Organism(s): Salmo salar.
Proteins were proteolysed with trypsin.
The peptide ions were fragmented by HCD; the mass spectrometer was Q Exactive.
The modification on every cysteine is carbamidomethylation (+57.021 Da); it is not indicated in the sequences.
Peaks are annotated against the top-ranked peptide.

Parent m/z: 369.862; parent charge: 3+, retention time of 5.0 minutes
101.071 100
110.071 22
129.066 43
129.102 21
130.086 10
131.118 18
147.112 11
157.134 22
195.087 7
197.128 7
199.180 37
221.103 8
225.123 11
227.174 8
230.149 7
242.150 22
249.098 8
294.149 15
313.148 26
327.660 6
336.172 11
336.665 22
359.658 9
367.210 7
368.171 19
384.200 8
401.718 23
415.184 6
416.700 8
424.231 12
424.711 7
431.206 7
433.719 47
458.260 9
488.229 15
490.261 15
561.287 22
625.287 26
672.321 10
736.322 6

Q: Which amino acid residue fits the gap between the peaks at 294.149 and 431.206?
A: Peak-to-peak difference 137.057; matches histidine (H), residue mass 137.059.

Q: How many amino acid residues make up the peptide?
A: The peptide has 10 residues.

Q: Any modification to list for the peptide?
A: Yes, it carries oxidation on M9.

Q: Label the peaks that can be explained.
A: 101.071 = a2; 110.071 = Imm-H; 129.066 = b2; 129.102 = y1-H2O; 130.086 = y1-NH3; 147.112 = y1; 195.087 = int HG; 199.180 = int IL-CO; 227.174 = int IL; 230.149 = y2-CH4SO; 242.150 = b3; 294.149 = y2; 313.148 = y5++; 367.210 = y3-CH4SO; 401.718 = y7-CH4SO++; 424.231 = y4-CH4SO; 431.206 = y3; 433.719 = y7++; 458.260 = y8-CH4SO++; 488.229 = y4; 490.261 = y8++; 561.287 = y5-CH4SO; 625.287 = y5; 736.322 = y6-NH3

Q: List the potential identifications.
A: GAILQHGHM[+15.9949]K (99%)

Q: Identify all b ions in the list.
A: b2 and b3.

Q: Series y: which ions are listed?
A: y1, y2, y3, y4, y5, y7 and y8.

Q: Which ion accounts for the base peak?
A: The annotation at m/z 101.071 is a2, which stands for the first 2 residues (GA), charge 1+, minus CO.